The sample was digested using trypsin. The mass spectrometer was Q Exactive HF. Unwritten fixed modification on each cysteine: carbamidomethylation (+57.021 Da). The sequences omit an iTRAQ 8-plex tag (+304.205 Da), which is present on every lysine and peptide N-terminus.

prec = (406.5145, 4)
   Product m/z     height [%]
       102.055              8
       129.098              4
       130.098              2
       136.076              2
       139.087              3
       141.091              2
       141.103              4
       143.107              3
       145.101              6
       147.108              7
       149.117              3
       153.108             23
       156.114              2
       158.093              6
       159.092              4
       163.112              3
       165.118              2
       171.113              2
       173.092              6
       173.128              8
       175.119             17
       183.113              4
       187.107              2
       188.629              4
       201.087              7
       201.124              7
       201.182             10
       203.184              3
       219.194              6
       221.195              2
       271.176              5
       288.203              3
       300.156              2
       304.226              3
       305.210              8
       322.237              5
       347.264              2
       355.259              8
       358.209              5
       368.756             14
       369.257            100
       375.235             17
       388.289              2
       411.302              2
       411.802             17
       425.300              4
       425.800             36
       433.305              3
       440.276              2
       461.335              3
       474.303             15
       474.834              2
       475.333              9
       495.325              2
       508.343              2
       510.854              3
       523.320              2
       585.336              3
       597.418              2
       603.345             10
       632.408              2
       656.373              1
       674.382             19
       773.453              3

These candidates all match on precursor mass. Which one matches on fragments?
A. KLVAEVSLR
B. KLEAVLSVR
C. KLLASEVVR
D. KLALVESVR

Option A. Matched fragment ions of the b and y series: 11 for A, 5 for B, 4 for C and 4 for D.

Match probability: 0.99
Peak assignments: y1 at 175.12, y2 at 288.20, y3 at 375.24, y4 at 474.30, y5 at 603.35, y6 at 674.38, y7 at 773.45, b1++ at 369.26, b2++ at 425.80, b3++ at 475.33, b4++ at 510.85, y1-NH3 at 158.09, y2-NH3 at 271.18, y3-NH3 at 358.21, y5-H2O at 585.34, y6-H2O at 656.37, internal VA at 171.11, internal AE-CO at 173.09, internal SL-CO at 173.13, internal SL-H2O at 183.11, internal VS at 187.11, internal AE at 201.09, internal SL at 201.12, internal VAE at 300.16, immonium E at 102.06, cleaved tag at 305.21